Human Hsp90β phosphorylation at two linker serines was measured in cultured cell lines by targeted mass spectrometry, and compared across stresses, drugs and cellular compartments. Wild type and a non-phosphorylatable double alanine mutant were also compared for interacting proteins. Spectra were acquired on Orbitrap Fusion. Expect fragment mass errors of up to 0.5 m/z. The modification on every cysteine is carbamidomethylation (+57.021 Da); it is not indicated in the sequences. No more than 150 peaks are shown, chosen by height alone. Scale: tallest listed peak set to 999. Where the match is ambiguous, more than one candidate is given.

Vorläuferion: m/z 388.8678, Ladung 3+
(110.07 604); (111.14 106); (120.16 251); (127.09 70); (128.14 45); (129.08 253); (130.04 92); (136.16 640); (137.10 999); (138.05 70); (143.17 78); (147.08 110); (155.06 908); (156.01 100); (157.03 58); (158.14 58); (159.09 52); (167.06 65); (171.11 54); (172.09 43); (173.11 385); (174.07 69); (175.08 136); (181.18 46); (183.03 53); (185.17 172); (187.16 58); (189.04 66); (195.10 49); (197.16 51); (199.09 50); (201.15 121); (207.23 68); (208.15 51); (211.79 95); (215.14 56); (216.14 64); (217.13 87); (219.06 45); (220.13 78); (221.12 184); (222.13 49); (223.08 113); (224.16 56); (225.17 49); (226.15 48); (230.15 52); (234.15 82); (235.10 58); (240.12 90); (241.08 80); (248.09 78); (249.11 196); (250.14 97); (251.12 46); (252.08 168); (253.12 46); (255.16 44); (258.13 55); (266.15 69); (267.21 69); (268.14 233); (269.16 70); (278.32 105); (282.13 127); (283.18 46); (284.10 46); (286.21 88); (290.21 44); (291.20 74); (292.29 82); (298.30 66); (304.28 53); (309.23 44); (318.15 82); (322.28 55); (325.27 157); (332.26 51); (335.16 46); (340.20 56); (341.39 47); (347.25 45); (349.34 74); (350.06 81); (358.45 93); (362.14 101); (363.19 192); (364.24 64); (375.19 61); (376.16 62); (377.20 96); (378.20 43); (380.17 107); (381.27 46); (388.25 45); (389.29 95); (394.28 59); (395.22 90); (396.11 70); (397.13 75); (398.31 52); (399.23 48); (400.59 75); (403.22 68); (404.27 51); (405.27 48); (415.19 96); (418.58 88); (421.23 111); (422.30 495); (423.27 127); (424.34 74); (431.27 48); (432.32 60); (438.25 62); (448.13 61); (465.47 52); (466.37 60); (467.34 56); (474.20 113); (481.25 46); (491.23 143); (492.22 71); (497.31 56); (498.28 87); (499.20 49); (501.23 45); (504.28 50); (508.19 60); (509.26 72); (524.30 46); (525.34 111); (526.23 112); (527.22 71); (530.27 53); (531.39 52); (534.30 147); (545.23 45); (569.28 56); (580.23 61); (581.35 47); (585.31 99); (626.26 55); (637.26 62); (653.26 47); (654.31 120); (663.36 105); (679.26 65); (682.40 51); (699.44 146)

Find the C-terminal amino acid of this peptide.
Lysine, K.

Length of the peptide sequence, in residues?
10 amino acid residues.

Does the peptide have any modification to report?
Yes, it has a heavy SILAC label on K10.

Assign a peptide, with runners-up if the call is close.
{"AEQHNYPGIK(+8.01)": "99%"}

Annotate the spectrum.
110.07 is H immonium, 136.16 is Y immonium, 137.10 is y_1-18, 155.06 is y_1, 173.11 is a_2, 201.15 is b_2, 268.14 is y_2, 325.27 is y_3, 422.30 is y_4, 423.27 is y_4 13C, 580.23 is b_5, 585.31 is y_5, 699.44 is y_6

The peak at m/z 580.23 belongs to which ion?
mz=580.23; ion=b_5; description=the first 5 residues (AEQHN), charge 1+

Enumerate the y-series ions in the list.
y1, y2, y3, y4, y5 and y6.

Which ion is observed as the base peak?
The peak at m/z 137.10 belongs to y_1-18, i.e. the last residue (K), charge 1+ after loss of water.

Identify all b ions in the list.
b2 and b5.